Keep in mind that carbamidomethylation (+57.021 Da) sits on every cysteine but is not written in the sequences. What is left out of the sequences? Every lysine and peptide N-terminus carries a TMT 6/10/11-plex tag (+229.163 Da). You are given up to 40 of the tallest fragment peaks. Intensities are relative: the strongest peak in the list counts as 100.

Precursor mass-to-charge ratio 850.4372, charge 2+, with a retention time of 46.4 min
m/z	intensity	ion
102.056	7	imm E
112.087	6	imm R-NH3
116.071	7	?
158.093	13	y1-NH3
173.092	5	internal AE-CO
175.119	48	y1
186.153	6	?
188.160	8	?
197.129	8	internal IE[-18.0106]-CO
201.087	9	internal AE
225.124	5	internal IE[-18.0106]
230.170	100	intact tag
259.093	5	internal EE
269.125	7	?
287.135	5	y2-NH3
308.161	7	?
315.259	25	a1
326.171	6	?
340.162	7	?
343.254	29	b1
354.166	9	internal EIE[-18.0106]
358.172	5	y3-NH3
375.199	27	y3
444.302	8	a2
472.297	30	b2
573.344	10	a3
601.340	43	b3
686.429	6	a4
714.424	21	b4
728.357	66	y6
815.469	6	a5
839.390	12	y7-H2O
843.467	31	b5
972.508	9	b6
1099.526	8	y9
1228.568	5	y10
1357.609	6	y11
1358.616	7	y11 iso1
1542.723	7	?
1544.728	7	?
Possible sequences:
1. IEELEEEIE[-18.0106]AER: 30%
2. IEELEEE[-18.0106]IEAER: 30%
3. IEELEEE[-18.0106]LEAER: 30%
Precursor neutral mass: 1698.860 Da

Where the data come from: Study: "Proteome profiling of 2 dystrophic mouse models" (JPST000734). Sample source (organism): Mus musculus. Conditions of this sample: strain: C57BL/6 background; material: tibialis anterior muscle; health: mixed: healthy and Duchenne muscular dystrophy models; multiplexed genotypes: wild type, mdx, mdx52 (3 mice each); fraction: IEF fraction 11. Proteolytic enzyme: trypsin. Mass spectrometer Q Exactive, fragmentation HCD.